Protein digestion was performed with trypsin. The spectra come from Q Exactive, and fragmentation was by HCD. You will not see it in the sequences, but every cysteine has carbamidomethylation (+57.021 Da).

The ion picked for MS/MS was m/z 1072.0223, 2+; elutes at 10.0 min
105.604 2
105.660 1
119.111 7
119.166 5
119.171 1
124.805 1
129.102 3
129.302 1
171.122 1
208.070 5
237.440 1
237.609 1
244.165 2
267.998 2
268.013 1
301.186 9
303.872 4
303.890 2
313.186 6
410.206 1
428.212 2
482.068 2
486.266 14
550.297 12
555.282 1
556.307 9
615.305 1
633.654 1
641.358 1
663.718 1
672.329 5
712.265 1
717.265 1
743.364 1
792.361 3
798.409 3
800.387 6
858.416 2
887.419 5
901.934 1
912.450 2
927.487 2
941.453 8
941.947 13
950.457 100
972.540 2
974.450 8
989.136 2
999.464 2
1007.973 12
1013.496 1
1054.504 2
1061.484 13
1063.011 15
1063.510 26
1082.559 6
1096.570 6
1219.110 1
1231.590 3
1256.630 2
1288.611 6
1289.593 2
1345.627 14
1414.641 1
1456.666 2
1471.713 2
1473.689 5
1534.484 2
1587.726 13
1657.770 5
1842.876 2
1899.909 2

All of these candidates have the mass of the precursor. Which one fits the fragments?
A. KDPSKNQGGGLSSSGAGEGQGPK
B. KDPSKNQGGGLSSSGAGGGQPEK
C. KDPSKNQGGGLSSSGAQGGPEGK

Answer: A

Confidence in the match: near certain, 99%
Peak annotations: y1-H2O (129.102); y2 (244.165); y3 (301.186); a3 (313.186); b4-H2O (410.206); b4 (428.212); y5 (486.266); b5 (556.307); y6 (615.305); y7 (672.329); y8 (743.364); b7 (798.409); y9 (800.387); y19²⁺ (858.416); y10 (887.419); y20²⁺ (901.934); b9 (912.450); y11 (974.450); y22-NH3²⁺ (999.464); y22²⁺ (1007.973); y12 (1061.484); p-H2O²⁺ (1063.011); p-NH3²⁺ (1063.510); b11 (1082.559); y14 (1231.590); b13 (1256.630); y15 (1288.611); y16 (1345.627); y17-NH3 (1456.666); b16 (1471.713); y17 (1473.689); y18 (1587.726); b18 (1657.770)